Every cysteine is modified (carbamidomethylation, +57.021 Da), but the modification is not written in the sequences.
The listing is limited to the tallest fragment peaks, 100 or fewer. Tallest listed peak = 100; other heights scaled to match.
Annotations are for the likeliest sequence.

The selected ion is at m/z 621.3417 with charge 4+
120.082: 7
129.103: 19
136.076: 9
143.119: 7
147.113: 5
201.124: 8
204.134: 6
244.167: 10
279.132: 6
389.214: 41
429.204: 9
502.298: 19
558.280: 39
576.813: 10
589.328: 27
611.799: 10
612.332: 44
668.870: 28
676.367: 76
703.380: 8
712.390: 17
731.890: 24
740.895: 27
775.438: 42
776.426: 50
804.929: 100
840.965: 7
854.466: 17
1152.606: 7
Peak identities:
147.113,y1+ +K
204.134,y2+ +G
389.214,y4+ +GQ
502.298,y5+ +L
589.328,y6+ +S
676.367,y7+ +S
775.438,y8+ +V
1152.606,b10+
576.813,b10++
612.332,b11++ +A
668.870,b12++ +I
712.390,b13++ +S
740.895,b14++ +G
776.426,b15++ +A
804.929,b16++ +G
854.466,b17++ +V
129.103,y1-H2O+
703.380,b13-H2O++
731.890,b14-H2O++
201.124,internal IS
136.076,immonium Y
Proposed peptide: YTDHLGRPIVAISGAGVVSSLGQGK, probability 99%
Modifications: none
Chemical formula: C109H180N32O34
Calculated monoisotopic mass: 2481.3340 Da
Error: +1.5 ppm
Explained intensity: 86%
Cleavages seen: 14 of 24
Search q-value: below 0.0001
Protein: Beta-ketoacyl synthase (BruAb1_0865, Q57DQ3)
Residues whose order the peaks leave open: Y1-V10, G22-Q23

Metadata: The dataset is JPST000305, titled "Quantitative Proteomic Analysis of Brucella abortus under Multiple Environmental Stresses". Sampled organism(s): Brucella abortus. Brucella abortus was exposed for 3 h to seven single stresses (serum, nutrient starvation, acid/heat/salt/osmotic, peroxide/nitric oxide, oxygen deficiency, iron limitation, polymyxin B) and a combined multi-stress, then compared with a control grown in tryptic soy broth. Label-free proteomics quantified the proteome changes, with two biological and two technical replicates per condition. Sample details: strain: 104-M; material: cells. Digestion of the proteins employed trypsin. The experiment used Q Exactive as its mass spectrometer.